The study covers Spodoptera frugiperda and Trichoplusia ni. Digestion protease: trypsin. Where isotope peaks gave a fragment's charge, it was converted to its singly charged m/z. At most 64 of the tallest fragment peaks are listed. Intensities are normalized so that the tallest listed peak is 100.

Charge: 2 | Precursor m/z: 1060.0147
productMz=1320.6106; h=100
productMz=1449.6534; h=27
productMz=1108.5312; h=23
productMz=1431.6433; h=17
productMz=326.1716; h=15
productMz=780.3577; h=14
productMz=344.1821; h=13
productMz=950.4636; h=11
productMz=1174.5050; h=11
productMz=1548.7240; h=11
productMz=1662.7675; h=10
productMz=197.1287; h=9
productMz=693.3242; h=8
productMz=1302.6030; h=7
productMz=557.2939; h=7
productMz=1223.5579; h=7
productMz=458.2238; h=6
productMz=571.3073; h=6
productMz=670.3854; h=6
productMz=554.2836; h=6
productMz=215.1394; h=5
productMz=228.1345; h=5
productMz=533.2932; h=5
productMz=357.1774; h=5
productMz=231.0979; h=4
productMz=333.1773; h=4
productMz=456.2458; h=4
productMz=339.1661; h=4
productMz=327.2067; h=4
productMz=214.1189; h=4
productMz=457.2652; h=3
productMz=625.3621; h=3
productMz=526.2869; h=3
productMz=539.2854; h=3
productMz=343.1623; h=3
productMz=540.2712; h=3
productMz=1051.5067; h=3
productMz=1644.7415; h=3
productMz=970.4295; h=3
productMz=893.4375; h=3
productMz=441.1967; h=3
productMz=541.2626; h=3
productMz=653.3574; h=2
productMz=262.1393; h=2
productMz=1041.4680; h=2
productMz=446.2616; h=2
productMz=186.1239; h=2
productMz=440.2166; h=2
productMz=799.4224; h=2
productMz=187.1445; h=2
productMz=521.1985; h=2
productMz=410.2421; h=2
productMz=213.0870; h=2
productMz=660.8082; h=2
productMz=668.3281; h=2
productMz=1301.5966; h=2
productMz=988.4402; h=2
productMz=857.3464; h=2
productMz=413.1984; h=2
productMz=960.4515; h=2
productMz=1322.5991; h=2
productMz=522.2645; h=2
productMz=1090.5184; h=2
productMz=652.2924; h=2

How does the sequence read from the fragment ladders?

Precursor m/z = 1060.0147, charge = 2+, neutral mass = 2118.015 Da.

y ladder from the C-terminus, baseline water + proton = 19.018:
y2 262.1393: +243.1215 = a gap consistent with D + K, or R + S
y3 333.1773: +71.0380 = A
y4 446.2616: +113.0843 = L/I
y5 533.2932: +87.0316 = S
y6 693.3242: +160.0310 = C(+57.02)
y7 780.3577: +87.0335 = S
y8 893.4375: +113.0798 = L/I
y9 950.4636: +57.0261 = G
y10 1051.5067: +101.0431 = T
y11 1108.5312: +57.0245 = G
y12 1223.5579: +115.0267 = D
y13 1320.6106: +97.0527 = P
y14 1449.6534: +129.0428 = E
y15 1548.7240: +99.0706 = V
y16 1662.7675: +114.0435 = N
Beyond the last y ion, up to the whole peptide (MH+): 456.25 = a gap (residues unknown)

b ions, from the N-terminus, starting at a proton (1.007):
b2 215.1394: +214.1321 = a gap consistent with L/I + T
b3 344.1821: +129.0427 = E
b4 457.2652: +113.0831 = L/I
b5 571.3073: +114.0421 = N
b7 799.4224: +228.1151 = a gap consistent with D + L/I, or E + V

These steps get as far as [gap 214.1321]ELNVEPDGTGLSC(+57.02)SLA[gap 243.1215], leaving the gaps open. Leu and Ile weigh the same, so both are written L.

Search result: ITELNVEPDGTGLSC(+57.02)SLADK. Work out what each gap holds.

Gap 214.1321 -> IT (214.132)
Gap 243.1215 -> DK (243.122)
Its calculated mass is 2118.015 Da, and the precursor gives 2118.015.

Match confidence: 99%
Peak identities:
mz,ion
186.1239,int(NV-CO)
187.1445,a2
197.1287,b2-H2O
213.0870,int(PD)
214.1189,int(NV)
215.1394,b2
228.1345,int(LN)
231.0979,int(TE)
262.1393,y2
326.1716,b3-H2O
333.1773,y3
339.1661,int(ELN-H2O)
343.1623,int(NVE)
344.1821,b3
357.1774,int(ELN)
440.2166,int(NVEP)
441.1967,int(VEPD)
446.2616,y4
456.2458,int(ELNV)
457.2652,b4
458.2238,int(TELN)
533.2932,y5
541.2626,int(PDGTGL)
554.2836,b5-NH3
571.3073,b5
652.2924,y13-NH3 2+
653.3574,b6-NH3
660.8082,y13 2+
693.3242,y6
780.3577,y7
799.4224,b7
893.4375,y8
950.4636,y9
1051.5067,y10
1090.5184,y11-H2O
1108.5312,y11
1223.5579,y12
1302.6030,y13-H2O
1320.6106,y13
1431.6433,y14-H2O
1449.6534,y14
1548.7240,y15
1644.7415,y16-H2O
1662.7675,y16